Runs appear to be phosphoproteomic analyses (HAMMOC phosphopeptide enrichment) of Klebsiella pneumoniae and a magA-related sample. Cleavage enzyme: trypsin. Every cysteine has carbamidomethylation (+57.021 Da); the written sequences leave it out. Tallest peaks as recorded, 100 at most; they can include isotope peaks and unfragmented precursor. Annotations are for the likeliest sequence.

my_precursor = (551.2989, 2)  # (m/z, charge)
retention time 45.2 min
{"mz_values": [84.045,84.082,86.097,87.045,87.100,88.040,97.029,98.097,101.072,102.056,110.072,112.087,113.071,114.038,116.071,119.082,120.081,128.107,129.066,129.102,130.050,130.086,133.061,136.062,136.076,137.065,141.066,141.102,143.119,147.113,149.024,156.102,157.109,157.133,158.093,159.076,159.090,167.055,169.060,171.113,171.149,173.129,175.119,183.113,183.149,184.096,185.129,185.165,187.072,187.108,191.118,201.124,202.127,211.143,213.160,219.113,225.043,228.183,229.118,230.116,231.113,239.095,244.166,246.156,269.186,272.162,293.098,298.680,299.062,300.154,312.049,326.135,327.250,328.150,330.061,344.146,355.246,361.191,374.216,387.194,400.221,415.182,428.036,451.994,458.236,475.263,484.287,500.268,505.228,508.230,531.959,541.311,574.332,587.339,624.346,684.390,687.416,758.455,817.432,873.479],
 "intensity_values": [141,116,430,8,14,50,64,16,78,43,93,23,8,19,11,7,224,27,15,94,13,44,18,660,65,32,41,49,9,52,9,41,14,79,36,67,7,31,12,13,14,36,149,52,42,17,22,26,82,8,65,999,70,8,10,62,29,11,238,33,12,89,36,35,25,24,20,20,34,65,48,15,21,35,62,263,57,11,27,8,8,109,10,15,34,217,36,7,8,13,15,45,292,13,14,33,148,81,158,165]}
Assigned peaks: 175.12 [y_1 +R] | 246.16 [y_2 +A] | 374.22 [y_3 +Q] | 475.26 [y_4 +T] | 574.33 [y_5 +V] | 687.42 [y_6 +L] | 758.46 [y_7 +A] | 873.48 [y_8 +D] | 229.12 [b_2 +DI] | 344.15 [b_3 +D] | 415.18 [b_4 +A] | 157.11 [y_1-H2O] | 158.09 [y_1-NH3] | 458.24 [y_4-NH3] | 326.14 [b_3-H2O] | 88.04 [a_1] | 201.12 [a_2] | 157.13 [internal AL-CO] | 159.08 [internal DA-CO] | 185.13 [internal AL] | 185.17 [internal LV-CO] | 187.07 [internal DA] | 213.16 [internal LV] | 230.12 [internal TQ] | 300.15 [internal IDA] | 400.22 [internal VTQA] | 84.05 [Q-NH3 immonium] | 86.10 [L/I immonium] | 101.07 [Q immonium] | 112.09 [R-NH3 immonium] | 87.10 [L/I immonium isotope] | 202.13 [a_2 isotope]
Match: DIDALVTQAR
Confidence: 99%
Other candidates: none close
PTMs: none
Share of listed intensity explained: 57%
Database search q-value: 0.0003
Neutral mass: 1100.583 Da
Order not fixed by the main ion series: D1-I2